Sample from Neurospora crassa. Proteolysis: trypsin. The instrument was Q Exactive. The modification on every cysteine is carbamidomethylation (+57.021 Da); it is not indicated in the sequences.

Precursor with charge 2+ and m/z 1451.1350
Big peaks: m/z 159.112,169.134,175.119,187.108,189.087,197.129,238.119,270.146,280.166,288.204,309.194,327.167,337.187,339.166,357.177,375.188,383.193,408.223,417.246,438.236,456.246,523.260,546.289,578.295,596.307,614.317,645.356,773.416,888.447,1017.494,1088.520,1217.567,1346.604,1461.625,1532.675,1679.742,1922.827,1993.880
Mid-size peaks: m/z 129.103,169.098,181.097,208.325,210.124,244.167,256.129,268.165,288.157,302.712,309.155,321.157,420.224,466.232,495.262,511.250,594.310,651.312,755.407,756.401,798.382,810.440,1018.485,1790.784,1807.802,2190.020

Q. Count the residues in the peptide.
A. It has 26 residues.

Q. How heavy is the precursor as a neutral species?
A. 2900.255 Da, from (m/z − 1.00728) × 2.

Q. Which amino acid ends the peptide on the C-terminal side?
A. That is arginine (R).

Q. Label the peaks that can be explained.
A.
159.112 int SV-28
169.098 int SV-18
169.134 int PV-28
175.119 y1
187.108 int SV
189.087 b2
197.129 int PV
268.165 int PVA
270.146 b3-18
288.157 b3
288.204 y2
357.177 b4-18
375.188 b4
383.193 int PVAD
417.246 y3
456.246 b5-18
511.250 int PVADQ
546.289 y4
614.317 b7-98
645.356 y5
755.407 y6-18
773.416 y6
810.440 b9-98
888.447 y7
1017.494 y8
1088.520 y9
1217.567 y10
1346.604 y11
1461.625 y12
1532.675 y13
1679.742 y14
1790.784 y15-17
1807.802 y15
1922.827 y16
1993.880 y17

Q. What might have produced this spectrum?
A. TSVSVGT(+79.97)PVADQFADEEAEDQVEELR
Estimated probability: 95%